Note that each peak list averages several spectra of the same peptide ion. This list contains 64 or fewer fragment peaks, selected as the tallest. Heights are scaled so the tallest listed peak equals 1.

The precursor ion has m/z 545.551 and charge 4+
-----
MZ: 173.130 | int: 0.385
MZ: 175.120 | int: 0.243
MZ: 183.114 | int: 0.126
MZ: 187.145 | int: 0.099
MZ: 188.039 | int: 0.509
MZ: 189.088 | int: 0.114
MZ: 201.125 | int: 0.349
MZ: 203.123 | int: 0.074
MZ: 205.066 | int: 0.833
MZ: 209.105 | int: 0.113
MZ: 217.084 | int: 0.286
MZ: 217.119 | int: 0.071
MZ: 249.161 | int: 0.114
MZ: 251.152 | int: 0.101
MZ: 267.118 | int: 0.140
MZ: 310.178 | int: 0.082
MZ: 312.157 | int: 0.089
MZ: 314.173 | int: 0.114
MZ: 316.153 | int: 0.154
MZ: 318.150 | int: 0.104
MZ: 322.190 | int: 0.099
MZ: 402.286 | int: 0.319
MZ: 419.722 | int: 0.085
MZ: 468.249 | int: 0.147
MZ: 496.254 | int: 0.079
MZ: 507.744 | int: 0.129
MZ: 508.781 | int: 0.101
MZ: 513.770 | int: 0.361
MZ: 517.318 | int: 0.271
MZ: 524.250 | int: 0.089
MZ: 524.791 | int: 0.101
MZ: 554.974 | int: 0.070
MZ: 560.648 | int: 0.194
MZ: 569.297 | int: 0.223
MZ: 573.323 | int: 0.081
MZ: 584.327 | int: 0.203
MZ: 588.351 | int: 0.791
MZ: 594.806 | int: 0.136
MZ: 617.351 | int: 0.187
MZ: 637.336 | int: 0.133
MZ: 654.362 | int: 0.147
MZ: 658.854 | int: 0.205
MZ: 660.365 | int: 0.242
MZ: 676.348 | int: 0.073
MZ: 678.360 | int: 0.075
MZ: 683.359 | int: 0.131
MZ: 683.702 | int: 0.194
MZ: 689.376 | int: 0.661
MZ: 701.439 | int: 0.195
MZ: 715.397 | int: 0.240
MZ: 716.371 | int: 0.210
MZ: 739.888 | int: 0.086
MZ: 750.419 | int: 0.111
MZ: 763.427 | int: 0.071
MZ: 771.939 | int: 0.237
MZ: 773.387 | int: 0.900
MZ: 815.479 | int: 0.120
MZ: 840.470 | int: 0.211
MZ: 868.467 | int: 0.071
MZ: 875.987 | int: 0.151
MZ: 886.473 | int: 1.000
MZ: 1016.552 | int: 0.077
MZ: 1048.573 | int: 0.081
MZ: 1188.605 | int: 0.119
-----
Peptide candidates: {"LSEVAHLLKGDSNNLADKVR": "99%"}
Mods: none; Monoisotopic mass: 2178.1757 Da; Matched intensity: 54%; Bonds covered: 16 of 19; Source protein: Alanine--tRNA ligase (alaS, P00957); Species: Escherichia coli
Interpreted peaks: 173.130 [a2] | 175.120 [y1] | 183.114 [b2-H2O] | 189.088 [SE-CO internal] | 201.125 [b2] | 209.105 [AH internal] | 217.084 [SE internal] | 251.152 [HL internal] | 312.157 [b3-H2O] | 316.153 [SEV internal] | 322.190 [AHL internal] | 402.286 [y3] | 508.781 [y9++] | 517.318 [y4] | 554.974 [b16+++] | 560.648 [y15+++] | 573.323 [b11-H2O++] | 584.327 [y16+++] | 588.351 [y5] | 594.806 [y11++] | 617.351 [y17+++] | 637.336 [b6] | 658.854 [y12++] | 660.365 [y18+++] | 689.376 [y19+++] | 701.439 [y6] | 715.397 [y13++] | 739.888 [b14++] | 750.419 [b7] | 763.427 [y14-NH3++] | 771.939 [y14++] | 815.479 [y7] | 840.470 [y15++] | 875.987 [y16++] | 1016.552 [y9] | 1188.605 [y11]

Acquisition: Sample organism: Escherichia coli. Acquired with HCD fragmentation.